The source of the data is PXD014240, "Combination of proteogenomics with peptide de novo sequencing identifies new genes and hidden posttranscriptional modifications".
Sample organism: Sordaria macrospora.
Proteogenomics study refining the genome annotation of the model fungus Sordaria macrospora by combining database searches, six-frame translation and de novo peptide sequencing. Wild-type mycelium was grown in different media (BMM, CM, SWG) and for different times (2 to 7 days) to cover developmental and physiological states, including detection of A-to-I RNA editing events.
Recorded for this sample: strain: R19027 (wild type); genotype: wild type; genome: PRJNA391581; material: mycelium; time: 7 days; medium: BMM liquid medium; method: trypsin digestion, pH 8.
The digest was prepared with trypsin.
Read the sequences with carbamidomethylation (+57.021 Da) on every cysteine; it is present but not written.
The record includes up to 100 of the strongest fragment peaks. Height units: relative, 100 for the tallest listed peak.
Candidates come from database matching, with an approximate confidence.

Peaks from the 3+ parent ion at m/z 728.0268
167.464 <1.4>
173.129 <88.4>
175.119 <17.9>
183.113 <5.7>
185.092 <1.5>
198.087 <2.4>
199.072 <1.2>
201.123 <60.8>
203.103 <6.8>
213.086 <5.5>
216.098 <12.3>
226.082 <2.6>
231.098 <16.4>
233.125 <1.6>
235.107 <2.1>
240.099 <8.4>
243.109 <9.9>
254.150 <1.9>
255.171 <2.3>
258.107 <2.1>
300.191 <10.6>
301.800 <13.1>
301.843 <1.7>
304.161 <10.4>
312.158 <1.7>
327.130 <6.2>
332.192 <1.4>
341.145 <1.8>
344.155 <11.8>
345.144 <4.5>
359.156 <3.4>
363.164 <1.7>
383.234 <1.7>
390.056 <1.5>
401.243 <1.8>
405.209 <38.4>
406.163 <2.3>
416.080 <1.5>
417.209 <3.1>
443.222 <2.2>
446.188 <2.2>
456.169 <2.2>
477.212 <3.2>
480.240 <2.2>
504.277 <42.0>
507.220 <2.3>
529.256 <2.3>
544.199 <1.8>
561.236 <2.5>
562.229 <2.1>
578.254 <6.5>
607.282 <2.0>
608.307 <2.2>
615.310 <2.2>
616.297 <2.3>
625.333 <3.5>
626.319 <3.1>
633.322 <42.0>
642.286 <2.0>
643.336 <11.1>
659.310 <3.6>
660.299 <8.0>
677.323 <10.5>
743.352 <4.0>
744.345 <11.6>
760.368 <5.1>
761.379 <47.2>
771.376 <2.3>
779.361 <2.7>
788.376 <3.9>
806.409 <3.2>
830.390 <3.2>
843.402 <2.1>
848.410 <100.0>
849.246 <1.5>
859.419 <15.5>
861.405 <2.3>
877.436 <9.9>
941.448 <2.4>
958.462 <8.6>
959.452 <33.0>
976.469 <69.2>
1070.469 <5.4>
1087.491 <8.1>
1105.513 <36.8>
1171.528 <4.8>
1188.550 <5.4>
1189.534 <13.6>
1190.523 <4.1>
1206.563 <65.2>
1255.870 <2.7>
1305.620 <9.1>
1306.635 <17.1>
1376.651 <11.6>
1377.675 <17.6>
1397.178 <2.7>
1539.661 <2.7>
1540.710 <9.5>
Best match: SIVTNQYAVTEQSQEVTER (very strong)
Mods: none; Chemical formula: C91H148N26O36; Mass error: +1.7 ppm; Cleavages seen: 16 of 18; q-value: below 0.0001; Organism: Sordaria macrospora; Order not fixed by the main ion series: S1-I2, N5-Q6
Peak assignments:
- 173.129: a2
- 175.119: y1
- 183.113: b2-H2O
- 198.087: int. TN-H2O
- 201.123: b2
- 203.103: int. TE-CO
- 213.086: int. TE-H2O
- 216.098: int. TN
- 231.098: int. TE
- 235.107: int. YA
- 240.099: int. EQ-H2O
- 243.109: int. NQ
- 258.107: int. EQ
- 300.191: b3
- 304.161: y2
- 341.145: int. TEQ-H2O
- 344.155: int. TNQ
- 359.156: int. TEQ
- 363.164: int. QYA
- 383.234: b4-H2O
- 401.243: b4
- 405.209: y3
- 443.222: int. VTNQ
- 446.188: int. TEQS
- 477.212: int. NQYA
- 504.277: y4
- 507.220: int. TNQY
- 615.310: y5-H2O
- 616.297: y5-NH3
- 625.333: b6-H2O
- 626.319: b6-NH3
- 633.322: y5
- 643.336: b6
- 744.345: y6-NH3
- 761.379: y6
- 806.409: b7
- 830.390: y7-H2O
- 848.410: y7
- 859.419: b8-H2O
- 877.436: b8
- 958.462: y8-H2O
- 959.452: y8-NH3
- 976.469: y8
- 1087.491: y9-H2O
- 1105.513: y9
- 1188.550: y10-H2O
- 1189.534: y10-NH3
- 1206.563: y10
- 1305.620: y11
- 1376.651: y12